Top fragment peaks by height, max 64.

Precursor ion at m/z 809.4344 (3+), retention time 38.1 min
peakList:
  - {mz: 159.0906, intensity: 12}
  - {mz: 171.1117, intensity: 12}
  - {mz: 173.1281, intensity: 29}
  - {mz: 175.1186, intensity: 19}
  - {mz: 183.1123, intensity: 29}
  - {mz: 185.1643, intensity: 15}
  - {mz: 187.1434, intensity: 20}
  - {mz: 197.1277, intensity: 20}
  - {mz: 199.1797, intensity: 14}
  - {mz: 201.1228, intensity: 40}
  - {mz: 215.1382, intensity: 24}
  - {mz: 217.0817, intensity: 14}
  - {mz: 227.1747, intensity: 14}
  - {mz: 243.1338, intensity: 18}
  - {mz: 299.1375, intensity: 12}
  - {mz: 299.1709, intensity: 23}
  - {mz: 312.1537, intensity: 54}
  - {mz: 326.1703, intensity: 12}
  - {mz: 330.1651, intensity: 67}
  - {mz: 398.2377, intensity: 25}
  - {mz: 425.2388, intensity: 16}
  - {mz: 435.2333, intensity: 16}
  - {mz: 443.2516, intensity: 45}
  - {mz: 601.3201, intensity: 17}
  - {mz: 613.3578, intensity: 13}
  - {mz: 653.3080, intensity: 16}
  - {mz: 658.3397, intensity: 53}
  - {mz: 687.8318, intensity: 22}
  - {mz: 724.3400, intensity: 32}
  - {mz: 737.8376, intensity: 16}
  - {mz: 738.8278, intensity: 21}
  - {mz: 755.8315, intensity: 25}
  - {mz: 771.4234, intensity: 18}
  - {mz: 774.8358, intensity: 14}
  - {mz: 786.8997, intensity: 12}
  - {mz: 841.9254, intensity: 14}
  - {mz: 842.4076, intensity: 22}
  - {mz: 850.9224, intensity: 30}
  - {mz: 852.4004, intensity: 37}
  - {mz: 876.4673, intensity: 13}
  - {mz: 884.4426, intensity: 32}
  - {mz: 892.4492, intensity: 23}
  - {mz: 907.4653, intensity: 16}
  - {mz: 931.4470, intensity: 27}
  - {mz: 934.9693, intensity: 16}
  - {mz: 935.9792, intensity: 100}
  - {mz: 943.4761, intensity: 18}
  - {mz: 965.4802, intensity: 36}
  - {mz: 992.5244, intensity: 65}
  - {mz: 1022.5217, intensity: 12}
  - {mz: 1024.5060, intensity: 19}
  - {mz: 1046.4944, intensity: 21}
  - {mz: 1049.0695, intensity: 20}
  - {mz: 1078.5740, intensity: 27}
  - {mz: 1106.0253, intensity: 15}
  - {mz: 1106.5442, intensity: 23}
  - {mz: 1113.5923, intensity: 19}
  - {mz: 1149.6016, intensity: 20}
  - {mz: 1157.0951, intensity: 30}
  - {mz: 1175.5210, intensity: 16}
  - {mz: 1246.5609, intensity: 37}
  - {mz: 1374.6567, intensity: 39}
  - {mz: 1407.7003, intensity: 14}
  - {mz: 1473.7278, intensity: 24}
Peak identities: y5 at 601.32; y6 at 658.34; y7 at 771.42; y8 at 931.45; y9 at 1046.49; y10 at 1175.52; y11 at 1246.56; y12 at 1374.66; y12²⁺ at 687.83; y13 at 1473.73; y14²⁺ at 786.90; y15²⁺ at 850.92; y16²⁺ at 907.47; y17²⁺ at 935.98; y18²⁺ at 992.52; y19²⁺ at 1049.07; y20²⁺ at 1113.59; y21²⁺ at 1157.10; b2 at 201.12; b3 at 330.17; b4 at 443.25; b6 at 613.36; y15-H2O²⁺ at 841.93; y15-NH3²⁺ at 842.41; b2-H2O at 183.11; b3-H2O at 312.15; b4-H2O at 425.24; b16-NH3²⁺ at 876.47; a2 at 173.13; internal LG at 171.11; internal LL-CO at 199.18; internal EL-CO at 215.14; internal SE at 217.08; internal LL at 227.17; internal EL at 243.13; internal GIQ at 299.17; internal PEV at 326.17; internal GIQV at 398.24
Possible sequences: {"LSELLGIQVVKAEDC[Carbamidomethyl]IGPEVEK": "very high"}
Modifications: carbamidomethylation on C15 | Chemical formula: C106H180N26O36S | Bonds covered: 17 of 21 | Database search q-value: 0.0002

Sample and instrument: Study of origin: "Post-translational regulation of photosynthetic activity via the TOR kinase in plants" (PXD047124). Biological source: Nicotiana benthamiana. Conditions of this sample: material: leaf. The peptides result from digestion with trypsin. Spectra were acquired by HCD fragmentation; the instrument was Q Exactive.